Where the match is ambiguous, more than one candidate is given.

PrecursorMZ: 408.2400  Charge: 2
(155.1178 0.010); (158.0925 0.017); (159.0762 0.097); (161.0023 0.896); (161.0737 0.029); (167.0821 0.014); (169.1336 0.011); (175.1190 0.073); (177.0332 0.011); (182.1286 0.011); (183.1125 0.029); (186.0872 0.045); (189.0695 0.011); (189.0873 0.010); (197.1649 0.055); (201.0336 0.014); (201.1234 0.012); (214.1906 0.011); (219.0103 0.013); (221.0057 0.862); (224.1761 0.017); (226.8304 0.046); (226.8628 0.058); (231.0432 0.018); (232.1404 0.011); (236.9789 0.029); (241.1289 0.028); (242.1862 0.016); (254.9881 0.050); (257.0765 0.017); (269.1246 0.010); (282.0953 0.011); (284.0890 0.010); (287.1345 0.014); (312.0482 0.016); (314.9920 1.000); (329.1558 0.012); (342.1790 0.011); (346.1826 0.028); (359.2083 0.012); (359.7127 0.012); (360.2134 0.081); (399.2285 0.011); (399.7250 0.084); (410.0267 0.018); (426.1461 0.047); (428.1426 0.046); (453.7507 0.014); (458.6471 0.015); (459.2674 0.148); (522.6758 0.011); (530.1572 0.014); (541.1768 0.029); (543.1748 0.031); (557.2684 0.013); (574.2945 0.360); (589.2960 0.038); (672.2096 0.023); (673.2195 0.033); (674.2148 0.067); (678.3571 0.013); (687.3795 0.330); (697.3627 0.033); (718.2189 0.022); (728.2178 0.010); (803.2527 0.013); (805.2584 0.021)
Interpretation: KLDLNGR (prob. 0.99)
Modifications: none | Calculated monoisotopic mass: 814.4661 Da | Error: -0.8 ppm | Backbone bonds with an ion: 6 of 6 | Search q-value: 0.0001 | From protein: Phenylalanine--tRNA ligase beta subunit (pheT, Q8XE32) | Protein positions: 672-678 | Protein's organism: Escherichia coli | Residues the ladder does not order: none
Marked peaks:
574.2945 → y5
687.3795 → y6
459.2674 → y4
399.7250 → p-NH3++
175.1190 → y1
346.1826 → y3
158.0925 → y1-NH3
224.1761 → b2-H2O
242.1862 → b2
557.2684 → y5-NH3
329.1558 → y3-NH3
214.1906 → a2
232.1404 → y2

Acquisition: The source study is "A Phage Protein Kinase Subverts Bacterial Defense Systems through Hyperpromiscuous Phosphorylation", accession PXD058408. The biological source of the sample is Escherichia coli. The study asks how the T7 phage kinase (T7K, gene 0.7) counteracts bacterial defences, using phosphoproteomics of E. coli infected with wild-type T7 and kinase mutants, other phages, or carrying defence systems. The design includes uninfected controls, kinase knockout and catalytic-dead T7 mutants, time courses, and three biological replicates per infection state. The sample: material: cells. The proteins had been digested by trypsin. Fragmentation: HCD.